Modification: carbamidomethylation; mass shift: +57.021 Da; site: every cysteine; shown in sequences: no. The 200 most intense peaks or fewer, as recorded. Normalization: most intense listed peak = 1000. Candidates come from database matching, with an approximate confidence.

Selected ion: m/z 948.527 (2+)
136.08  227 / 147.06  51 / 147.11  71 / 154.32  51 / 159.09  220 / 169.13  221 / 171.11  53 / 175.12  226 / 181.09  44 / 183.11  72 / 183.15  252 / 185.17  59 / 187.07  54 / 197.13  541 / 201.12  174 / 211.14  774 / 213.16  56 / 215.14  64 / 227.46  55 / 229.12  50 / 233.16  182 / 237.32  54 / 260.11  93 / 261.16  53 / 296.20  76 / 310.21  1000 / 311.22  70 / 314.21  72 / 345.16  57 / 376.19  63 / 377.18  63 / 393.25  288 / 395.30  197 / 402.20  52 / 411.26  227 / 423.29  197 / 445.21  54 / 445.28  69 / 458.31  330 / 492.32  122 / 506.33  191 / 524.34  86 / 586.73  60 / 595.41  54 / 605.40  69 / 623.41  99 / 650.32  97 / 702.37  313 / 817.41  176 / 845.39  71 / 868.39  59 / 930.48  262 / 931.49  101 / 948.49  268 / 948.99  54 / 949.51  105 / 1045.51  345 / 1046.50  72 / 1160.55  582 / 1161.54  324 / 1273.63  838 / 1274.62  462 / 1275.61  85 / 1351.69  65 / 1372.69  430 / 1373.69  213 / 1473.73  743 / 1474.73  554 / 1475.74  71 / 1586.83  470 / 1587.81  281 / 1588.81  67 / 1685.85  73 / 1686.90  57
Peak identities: 175.12 [y1], 458.31 [y4], 702.37 [y6], 817.41 [y7], 930.48 [y8], 1045.51 [y9], 1160.55 [y10], 1273.63 [y11], 1372.69 [y12], 1473.73 [y13], 1586.83 [y14], 211.14 [b2], 310.21 [b3], 423.29 [b4], 524.34 [b5], 623.41 [b6], 506.33 [b5-18], 605.40 [b6-18], 183.15 [a2], 395.30 [a4], 169.13 [internal-PV-28], 183.11 [internal-TV-18], 185.17 [internal-VI-28], 187.07 [internal-DA], 197.13 [internal-PV], 201.12 [internal-TV], 213.16 [internal-VI], 215.14 [internal-IT], 229.12 [internal-LD], 296.20 [internal-VIT-18], 314.21 [internal-VIT], 411.26 [internal-PVIT], 311.22 [b3 iso1], 931.49 [y8 iso1], 1274.62 [y11 iso1], 1373.69 [y12 iso1], 1474.73 [y13 iso1], 1475.74 [y13 iso2]
Peptide matches:
1. LPVITVLDDLDEDALVR, probability 0.90
PTMs: none
Calculated monoisotopic mass: 1895.0252 Da
Explained intensity: 74%
Cleavages seen: 12 of 16
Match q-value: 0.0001
Measured neutral mass: 1895.039 Da
Order taken from the database: L1-P2, E12-D13, A14-V16

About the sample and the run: Conditions of this sample: organism: human gut metagenome; material: feces; clinical group: healthy; extract: protein fraction from sequential DNA/RNA/protein extraction, in-gel tryptic digest. The enzyme used for digestion was trypsin. The mass spectrometer used for acquisition was Q Exactive HF.